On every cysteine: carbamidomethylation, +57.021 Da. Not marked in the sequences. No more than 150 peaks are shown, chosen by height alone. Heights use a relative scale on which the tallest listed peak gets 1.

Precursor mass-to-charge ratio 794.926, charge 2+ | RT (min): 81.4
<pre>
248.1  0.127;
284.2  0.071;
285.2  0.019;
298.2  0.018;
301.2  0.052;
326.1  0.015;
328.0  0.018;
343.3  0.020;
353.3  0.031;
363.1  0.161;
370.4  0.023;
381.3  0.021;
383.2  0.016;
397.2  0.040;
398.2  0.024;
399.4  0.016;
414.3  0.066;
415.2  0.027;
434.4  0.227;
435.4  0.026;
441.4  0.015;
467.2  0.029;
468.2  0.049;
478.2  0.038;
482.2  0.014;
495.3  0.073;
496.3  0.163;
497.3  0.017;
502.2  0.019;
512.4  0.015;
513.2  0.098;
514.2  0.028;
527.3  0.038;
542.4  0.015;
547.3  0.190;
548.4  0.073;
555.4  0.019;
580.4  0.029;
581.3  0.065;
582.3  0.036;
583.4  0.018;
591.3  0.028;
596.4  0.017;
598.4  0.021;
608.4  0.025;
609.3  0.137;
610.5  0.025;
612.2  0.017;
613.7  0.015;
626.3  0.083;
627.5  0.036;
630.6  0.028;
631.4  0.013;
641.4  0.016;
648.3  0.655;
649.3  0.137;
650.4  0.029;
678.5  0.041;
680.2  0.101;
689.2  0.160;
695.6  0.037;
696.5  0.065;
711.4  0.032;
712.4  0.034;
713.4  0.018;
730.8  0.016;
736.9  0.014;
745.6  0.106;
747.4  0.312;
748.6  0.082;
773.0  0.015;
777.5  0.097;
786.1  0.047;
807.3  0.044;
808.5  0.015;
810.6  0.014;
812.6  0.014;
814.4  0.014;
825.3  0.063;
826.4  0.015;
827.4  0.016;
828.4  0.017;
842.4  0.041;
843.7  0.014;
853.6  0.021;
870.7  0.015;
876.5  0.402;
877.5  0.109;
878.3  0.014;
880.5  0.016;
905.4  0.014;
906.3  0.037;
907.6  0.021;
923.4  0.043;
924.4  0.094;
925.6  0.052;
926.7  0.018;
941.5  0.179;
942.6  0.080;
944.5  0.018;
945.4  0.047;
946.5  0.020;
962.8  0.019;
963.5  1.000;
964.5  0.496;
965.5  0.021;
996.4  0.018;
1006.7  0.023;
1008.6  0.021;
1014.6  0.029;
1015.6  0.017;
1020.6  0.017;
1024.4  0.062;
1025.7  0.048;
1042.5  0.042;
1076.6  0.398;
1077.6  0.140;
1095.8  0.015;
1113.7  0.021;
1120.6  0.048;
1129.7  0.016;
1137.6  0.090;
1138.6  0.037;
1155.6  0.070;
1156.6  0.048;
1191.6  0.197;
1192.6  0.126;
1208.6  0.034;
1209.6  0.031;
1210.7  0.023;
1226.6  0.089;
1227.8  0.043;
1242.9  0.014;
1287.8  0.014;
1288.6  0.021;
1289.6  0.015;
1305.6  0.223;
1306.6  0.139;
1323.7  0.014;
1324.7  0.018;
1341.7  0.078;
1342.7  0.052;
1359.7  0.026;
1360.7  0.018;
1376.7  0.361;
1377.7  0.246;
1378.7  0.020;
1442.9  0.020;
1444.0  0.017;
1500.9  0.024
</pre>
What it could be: {"VLANDLSEVTLADTK": 0.99}
Intensity explained: 77% | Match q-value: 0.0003 | Source protein: Thiol peroxidase (tpx, A0A7V9Z4D3) | Residues: 29-43 | Observed mass: 1587.837 Da | Order taken from the database: T14-K15
Annotation: 248.1 (y2), 284.2 (b3), 363.1 (y3), 381.3 (b4-NH3), 398.2 (b4), 434.4 (y4), 435.4 (y4 iso1), 495.3 (b5-H2O), 496.3 (b5-NH3), 497.3 (b5-NH3 iso1), 513.2 (b5), 514.2 (b5 iso1), 547.3 (y5), 548.4 (y5 iso1), 598.4 (a6), 608.4 (b6-H2O), 609.3 (b6-NH3), 610.5 (b6-NH3 iso1), 626.3 (b6), 627.5 (b6 iso1), 648.3 (y6), 649.3 (y6 iso1), 689.2 (y13++), 745.6 (y14++), 747.4 (y7), 748.6 (y7 iso1), 825.3 (b8-NH3), 826.4 (b8-NH3 iso1), 842.4 (b8), 876.5 (y8), 877.5 (y8 iso1), 923.4 (b9-H2O), 924.4 (b9-NH3), 941.5 (b9), 942.6 (b9 iso1), 945.4 (y9-H2O), 963.5 (y9), 964.5 (y9 iso1), 1024.4 (b10-H2O), 1042.5 (b10), 1076.6 (y10), 1077.6 (y10 iso1), 1137.6 (b11-H2O), 1155.6 (b11), 1156.6 (b11 iso1), 1191.6 (y11), 1192.6 (y11 iso1), 1208.6 (b12-H2O), 1226.6 (b12), 1227.8 (b12 iso1), 1288.6 (y12-NH3), 1289.6 (y12-NH3 iso1), 1305.6 (y12), 1306.6 (y12 iso1), 1341.7 (b13), 1342.7 (b13 iso1), 1359.7 (y13-NH3), 1360.7 (y13-NH3 iso1), 1376.7 (y13), 1377.7 (y13 iso1)

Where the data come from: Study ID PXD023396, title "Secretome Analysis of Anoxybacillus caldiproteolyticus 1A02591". Sample species: Thermaerobacillus caldiproteolyticus. Recorded for this sample: strain: 1A02591; material: culture supernatant (secretome); medium: casein medium (0.3% casein, 0.2% yeast extract, artificial seawater, pH 7.5); time: 12 h growth at 55°C; extract: TCA/acetone precipitated proteins, trypsin digest; genome: JAEILW000000000. The protease used was trypsin. Instrument: LTQ Orbitrap Elite, CID. Low-resolution MS/MS; allow 0.5 m/z on fragment masses.